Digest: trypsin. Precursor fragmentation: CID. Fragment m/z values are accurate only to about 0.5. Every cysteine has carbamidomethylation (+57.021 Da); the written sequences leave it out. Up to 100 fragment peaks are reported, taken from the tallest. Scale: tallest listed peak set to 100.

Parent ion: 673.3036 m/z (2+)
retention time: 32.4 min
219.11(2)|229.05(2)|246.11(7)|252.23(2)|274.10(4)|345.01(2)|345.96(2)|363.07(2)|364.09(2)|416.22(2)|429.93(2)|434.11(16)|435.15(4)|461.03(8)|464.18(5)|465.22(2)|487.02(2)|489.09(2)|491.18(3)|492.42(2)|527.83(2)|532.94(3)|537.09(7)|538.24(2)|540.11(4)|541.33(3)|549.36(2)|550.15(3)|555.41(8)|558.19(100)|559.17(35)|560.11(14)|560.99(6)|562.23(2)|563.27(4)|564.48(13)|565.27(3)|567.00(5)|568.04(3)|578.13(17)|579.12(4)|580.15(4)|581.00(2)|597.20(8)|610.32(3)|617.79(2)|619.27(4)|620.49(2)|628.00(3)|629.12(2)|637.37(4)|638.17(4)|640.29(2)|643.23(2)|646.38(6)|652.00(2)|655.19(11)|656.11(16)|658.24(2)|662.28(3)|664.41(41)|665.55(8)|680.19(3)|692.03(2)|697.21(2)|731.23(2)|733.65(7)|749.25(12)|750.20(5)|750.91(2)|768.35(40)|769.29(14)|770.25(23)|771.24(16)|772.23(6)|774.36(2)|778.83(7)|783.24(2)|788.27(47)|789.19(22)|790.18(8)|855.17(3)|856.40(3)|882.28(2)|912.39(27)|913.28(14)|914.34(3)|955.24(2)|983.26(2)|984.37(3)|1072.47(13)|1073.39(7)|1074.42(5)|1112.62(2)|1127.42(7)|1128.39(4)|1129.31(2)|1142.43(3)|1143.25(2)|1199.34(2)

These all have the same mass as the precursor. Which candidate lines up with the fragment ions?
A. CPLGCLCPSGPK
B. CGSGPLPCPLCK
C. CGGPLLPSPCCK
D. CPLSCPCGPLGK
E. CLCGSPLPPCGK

E, peptide CLCGSPLPPCGK.

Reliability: confident
Peak assignments:
* 364.09 = y3+
* 461.03 = y4+
* 558.19 = y5+
* 768.35 = y7+
* 912.39 = y9+
* 1072.47 = y10+
* 274.10 = b2+
* 434.11 = b3+
* 491.18 = b4+
* 578.13 = b5+
* 788.27 = b7+
* 1142.43 = b10+
* 540.11 = y5-H2O+
* 770.25 = b7-H2O+
* 246.11 = a2+
* 550.15 = a5+
* 664.41 = parent-H2O++
* 435.15 = b3+ iso1
* 559.17 = y5+ iso1
* 579.12 = b5+ iso1
* 769.29 = y7+ iso1
* 789.19 = b7+ iso1
* 913.28 = y9+ iso1
* 1073.39 = y10+ iso1
* 1143.25 = b10+ iso1